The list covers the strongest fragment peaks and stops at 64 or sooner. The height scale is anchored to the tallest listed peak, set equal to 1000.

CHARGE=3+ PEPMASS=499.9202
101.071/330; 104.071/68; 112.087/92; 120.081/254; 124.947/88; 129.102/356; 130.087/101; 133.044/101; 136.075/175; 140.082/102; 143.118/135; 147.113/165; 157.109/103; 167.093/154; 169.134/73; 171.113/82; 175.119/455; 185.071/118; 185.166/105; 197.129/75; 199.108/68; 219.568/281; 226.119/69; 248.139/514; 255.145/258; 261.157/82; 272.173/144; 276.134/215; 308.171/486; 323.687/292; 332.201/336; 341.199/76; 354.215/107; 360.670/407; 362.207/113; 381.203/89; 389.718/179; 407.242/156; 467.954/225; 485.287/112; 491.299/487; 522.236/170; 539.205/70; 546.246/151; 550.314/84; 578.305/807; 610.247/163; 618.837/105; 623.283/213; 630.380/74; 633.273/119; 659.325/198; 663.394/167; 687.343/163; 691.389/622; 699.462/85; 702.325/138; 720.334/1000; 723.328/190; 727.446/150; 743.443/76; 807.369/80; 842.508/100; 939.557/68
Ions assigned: {"147.113": "y1", "261.157": "y2", "362.207": "y3", "522.236": "y4", "623.283": "y5", "720.334": "y6", "360.670": "y6²⁺", "807.369": "y7", "171.113": "b1", "308.171": "b2", "407.242": "b3", "578.305": "b5", "691.389": "b6", "389.718": "b7²⁺", "129.102": "y1-H2O", "130.087": "y1-NH3", "702.325": "y6-H2O", "381.203": "b7-NH3²⁺", "143.118": "a1", "550.314": "a5", "663.394": "a6", "133.044": "Imm-C(cam)"}
Putative peptide: (+57.02)-LHVGNISPTC(+57.02)TNK
How sure: 0.70
Alternative assignments: LH(+57.02)VGNISPTC(+57.02)TNK, probability 0.15
Protein: RNA-binding protein 4 (RBM4, Q9BWF3)
Measured neutral mass: 1496.739 Da

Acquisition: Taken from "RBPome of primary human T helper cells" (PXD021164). Species sampled: Homo sapiens. Sample conditions: material: CD4+ T helper cells (TH0 culture); treatment: UV crosslinking; extract: oligo-dT RNA interactome capture eluate, RNase treated. The digest was prepared with trypsin. Note that the data were acquired on Q Exactive HF with HCD fragmentation.